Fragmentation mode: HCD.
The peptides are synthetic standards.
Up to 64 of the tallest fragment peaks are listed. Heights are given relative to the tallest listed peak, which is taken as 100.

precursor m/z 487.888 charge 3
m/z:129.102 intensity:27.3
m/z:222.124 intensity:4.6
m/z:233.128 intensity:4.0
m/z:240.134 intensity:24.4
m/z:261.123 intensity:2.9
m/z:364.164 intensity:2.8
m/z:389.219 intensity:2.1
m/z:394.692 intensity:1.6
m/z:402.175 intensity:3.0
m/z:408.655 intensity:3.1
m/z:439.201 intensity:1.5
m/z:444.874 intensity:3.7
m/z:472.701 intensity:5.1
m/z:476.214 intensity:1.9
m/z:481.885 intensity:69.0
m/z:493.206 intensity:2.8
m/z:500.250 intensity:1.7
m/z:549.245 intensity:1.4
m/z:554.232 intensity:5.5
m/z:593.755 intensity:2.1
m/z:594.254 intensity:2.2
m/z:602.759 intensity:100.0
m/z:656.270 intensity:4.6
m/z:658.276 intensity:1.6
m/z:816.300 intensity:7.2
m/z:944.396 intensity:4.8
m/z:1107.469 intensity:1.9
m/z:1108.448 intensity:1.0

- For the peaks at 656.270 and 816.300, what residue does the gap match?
  A difference of 160.030 is observed; it matches cysteine (C) with carbamidomethylation, residue mass 160.031.

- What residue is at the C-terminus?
  Lysine, symbol K.

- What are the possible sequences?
  * EKPYKC[Carbamidomethyl]YEC[Carbamidomethyl]GK	almost certain

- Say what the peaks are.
  y1-H2O	129.102
internal PY-CO	233.128
b2-H2O	240.134
internal PY	261.123
y3	364.164
internal KPY	389.219
b6-H2O 2+	394.692
y9 3+	402.175
y6 2+	408.655
y10 3+	444.874
y7 2+	472.701
precursor-H2O 3+	481.885
y4	493.206
b4-H2O	500.250
internal PYKC[Carbamidomethyl]	549.245
y8 2+	554.232
y9-H2O 2+	593.755
y9-H2O 2+ iso1	594.254
y9 2+	602.759
y5	656.270
b10 2+	658.276
y6	816.300
y7	944.396
y8	1107.469